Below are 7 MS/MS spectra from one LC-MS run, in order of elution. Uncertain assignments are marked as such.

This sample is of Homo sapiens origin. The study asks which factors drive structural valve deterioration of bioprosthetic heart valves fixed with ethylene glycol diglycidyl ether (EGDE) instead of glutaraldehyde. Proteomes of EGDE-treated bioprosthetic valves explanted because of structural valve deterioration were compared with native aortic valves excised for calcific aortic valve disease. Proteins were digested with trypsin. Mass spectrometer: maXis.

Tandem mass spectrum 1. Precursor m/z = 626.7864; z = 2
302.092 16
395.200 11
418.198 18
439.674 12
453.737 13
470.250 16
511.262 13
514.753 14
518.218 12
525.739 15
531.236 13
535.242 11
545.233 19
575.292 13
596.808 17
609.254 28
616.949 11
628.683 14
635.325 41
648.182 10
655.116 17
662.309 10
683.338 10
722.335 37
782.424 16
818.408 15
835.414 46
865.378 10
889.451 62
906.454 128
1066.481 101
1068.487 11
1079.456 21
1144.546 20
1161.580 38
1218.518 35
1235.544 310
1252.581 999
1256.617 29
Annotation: y5 (722.335), y6 +L (835.414), y7 +A (906.454), y7^2+ (453.737), y8 +C(cam) (1066.481), b4 (531.236)
ID: WC(cam)ALSH(cam)HER
Certainty: 0.30
Alternative assignments: WC(cam)ALSHH(cam)ER, 0.30; WC(cam)ALSHHE(cam)R, 0.15
The site of the modification is ambiguous.
Measured neutral mass: 1251.558 Da

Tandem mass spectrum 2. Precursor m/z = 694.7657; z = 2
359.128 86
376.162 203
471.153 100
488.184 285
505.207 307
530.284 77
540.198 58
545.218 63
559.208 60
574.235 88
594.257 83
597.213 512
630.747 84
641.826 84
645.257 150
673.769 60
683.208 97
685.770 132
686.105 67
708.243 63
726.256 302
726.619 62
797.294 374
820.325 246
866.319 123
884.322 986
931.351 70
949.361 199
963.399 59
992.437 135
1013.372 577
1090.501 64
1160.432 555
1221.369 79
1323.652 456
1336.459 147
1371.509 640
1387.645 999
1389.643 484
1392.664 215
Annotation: y6 (797.294), y7 +S (884.322), b5 (505.207), y7-18 (866.319), b6-18 (574.235), precursor-18^2+ (685.770)
ID: ISC(cam)GSSDMSC(cam)ER
Certainty: 0.45
Alternative assignments: nothing close
Measured neutral mass: 1387.517 Da

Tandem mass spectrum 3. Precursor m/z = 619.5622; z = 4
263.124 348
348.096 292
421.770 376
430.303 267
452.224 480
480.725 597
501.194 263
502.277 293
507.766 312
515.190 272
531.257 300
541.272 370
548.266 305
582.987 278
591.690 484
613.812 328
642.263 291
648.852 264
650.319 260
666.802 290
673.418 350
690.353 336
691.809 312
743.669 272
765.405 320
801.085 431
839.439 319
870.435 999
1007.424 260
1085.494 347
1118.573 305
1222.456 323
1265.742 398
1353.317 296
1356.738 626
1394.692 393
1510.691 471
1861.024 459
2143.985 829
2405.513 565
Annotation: y4 (430.303), y6 +DK (673.418), y9^2+ +DSQ (502.277), y10 +D (1118.573), y12 +EF (1394.692), b6 (650.319), b10^2+ (541.272)
ID: ILNN(deam)GHAFNVEFDDSQDKAVLK
Certainty: 0.70
Alternative assignments: ILN(deam)NGHAFNVEFDDSQDKAVLK, 0.15
The site of the modification is ambiguous.
Measured neutral mass: 2474.220 Da

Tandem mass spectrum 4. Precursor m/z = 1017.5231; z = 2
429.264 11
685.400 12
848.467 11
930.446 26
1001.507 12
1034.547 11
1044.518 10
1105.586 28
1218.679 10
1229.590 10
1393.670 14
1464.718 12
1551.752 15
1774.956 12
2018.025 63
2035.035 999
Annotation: none
ID: no reliable match
Measured neutral mass: 2033.032 Da

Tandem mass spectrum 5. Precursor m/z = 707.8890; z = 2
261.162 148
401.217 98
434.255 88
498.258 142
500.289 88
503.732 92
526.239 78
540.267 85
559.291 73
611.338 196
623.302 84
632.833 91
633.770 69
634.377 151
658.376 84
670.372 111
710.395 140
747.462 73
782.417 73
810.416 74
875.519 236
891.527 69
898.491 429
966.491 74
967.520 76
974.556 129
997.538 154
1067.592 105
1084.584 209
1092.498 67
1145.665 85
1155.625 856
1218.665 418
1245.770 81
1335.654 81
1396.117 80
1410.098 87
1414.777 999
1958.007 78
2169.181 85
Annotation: y6 (634.377), y7 +I (747.462), y8 +Q (875.519), y11 +DEV (1218.665), b5 (540.267), precursor (1414.777)
ID: PVDEVQISILSSK
Certainty: 0.85
Alternative assignments: nothing close
Precursor mass error: -5.7 ppm
Bonds covered: 4 of 12
Measured neutral mass: 1413.763 Da
Cleavage: one end was not made by the enzyme
Order not shown by the fragments: P1-V2, D3-V5, S8-K13

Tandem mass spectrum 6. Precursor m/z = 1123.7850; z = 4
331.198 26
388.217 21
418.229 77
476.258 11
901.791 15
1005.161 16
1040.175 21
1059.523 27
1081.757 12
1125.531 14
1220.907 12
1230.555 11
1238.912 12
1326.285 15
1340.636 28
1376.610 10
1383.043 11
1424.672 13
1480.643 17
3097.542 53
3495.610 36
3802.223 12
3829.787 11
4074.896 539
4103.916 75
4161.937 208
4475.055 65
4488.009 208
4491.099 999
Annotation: y3 +PSK (331.198), y4 +S (418.229), y10 (1230.555), y12 +YS (1480.643), b30^3+ (1238.912), b33 +NFV (4074.896), b34 +S (4161.937)
ID: (cam)-INHGILYDEEKYKPFSQVPTGEVFYYSC(cam)EYNFVSPSK
Certainty: 0.05
Alternative assignments: INH(cam)GILYDEEKYKPFSQVPTGEVFYYSC(cam)EYNFVSPSK, 0.05; INHGILYDEEK(cam)YKPFSQVPTGEVFYYSC(cam)EYNFVSPSK, 0.05; INHGILYDEEKYK(cam)PFSQVPTGEVFYYSC(cam)EYNFVSPSK, 0.05
The site of the modification is ambiguous.
Measured neutral mass: 4491.111 Da

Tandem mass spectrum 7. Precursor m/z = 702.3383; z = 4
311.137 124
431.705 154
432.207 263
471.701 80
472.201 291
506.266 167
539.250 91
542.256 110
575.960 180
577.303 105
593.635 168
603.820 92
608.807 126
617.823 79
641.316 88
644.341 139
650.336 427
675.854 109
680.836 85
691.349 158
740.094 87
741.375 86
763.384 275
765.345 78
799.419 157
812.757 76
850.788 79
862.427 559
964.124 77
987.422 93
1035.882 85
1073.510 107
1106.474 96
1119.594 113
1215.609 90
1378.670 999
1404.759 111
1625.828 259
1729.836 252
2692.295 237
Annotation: y4 (506.266), y6 +GS (650.336), y7 +D (765.345), y8^2+ +P (431.705), y10^2+ +TN (539.250), y15^2+ (862.427), b2 +YF (311.137), b9^2+ (542.256), b14 (1729.836)
ID: YFKPGMPFDLM(cam)VFVTNPDGSPAYR
Certainty: 0.20
Alternative assignments: YFK(cam)PGMPFDLMVFVTNPDGSPAYR, 0.10; (cam)-YFKPGMPFDLMVFVTNPDGSPAYR, 0.05
The site of the modification is ambiguous.
Measured neutral mass: 2805.324 Da